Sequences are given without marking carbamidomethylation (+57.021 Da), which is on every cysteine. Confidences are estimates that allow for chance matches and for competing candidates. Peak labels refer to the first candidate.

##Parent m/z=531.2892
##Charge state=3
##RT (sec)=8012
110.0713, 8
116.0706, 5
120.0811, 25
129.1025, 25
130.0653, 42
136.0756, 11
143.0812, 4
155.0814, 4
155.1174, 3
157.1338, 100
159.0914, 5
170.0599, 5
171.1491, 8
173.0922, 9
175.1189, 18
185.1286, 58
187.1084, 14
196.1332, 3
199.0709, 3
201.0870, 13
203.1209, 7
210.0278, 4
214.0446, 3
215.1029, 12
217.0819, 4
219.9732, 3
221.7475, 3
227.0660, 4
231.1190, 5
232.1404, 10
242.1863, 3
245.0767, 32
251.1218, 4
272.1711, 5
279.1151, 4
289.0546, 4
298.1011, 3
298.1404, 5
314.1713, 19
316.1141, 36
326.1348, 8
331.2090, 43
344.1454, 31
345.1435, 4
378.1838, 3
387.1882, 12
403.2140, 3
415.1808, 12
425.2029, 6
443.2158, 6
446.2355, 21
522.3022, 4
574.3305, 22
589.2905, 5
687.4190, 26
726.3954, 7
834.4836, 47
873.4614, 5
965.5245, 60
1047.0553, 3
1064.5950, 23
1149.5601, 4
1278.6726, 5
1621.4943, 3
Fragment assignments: 120.0811 -> immonium F; 157.1338 -> a(2); 173.0922 -> int(AE-CO); 175.1189 -> y(1); 185.1286 -> b(2); 187.1084 -> int(DV-CO); 201.0870 -> int(AE); 215.1029 -> int(DV); 217.0819 -> int(ED-CO); 227.0660 -> int(ED-H2O); 232.1404 -> y(2); 242.1863 -> int(LK); 245.0767 -> int(ED); 251.1218 -> int(MF-CO); 279.1151 -> int(MF); 298.1011 -> int(AED-H2O); 314.1713 -> b(3); 316.1141 -> int(AED); 326.1348 -> int(EDV-H2O); 331.2090 -> y(3); 344.1454 -> int(EDV); 378.1838 -> int(VMF); 415.1808 -> int(AEDV); 443.2158 -> int(EDVV); 446.2355 -> y(4); 574.3305 -> y(5); 687.4190 -> y(6); 834.4836 -> y(7); 965.5245 -> y(8); 1064.5950 -> y(9)
Hits:
1) LAEDVVMFLKDVGR, probability 0.99
Calculated mass: 1590.8440 Da
Mass error: +1.1 ppm
Explained intensity: 75%
Bond coverage: 11 of 13
Protein: Uncharacterized protein (LtaPh_3300100, A0A640KW45)
Precursor neutral mass: 1590.846 Da
Order not shown by the fragments: L1-A2, D4-V5

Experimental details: Species in the dataset: Leishmania tarentolae and Trypanosoma cruzi cruzi. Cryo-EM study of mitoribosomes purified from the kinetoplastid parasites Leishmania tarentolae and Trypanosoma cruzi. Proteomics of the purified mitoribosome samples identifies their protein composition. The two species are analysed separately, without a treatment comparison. The peptides come from proteins digested with trypsin. The mass spectrometer used was Q Exactive, with HCD as the fragmentation method.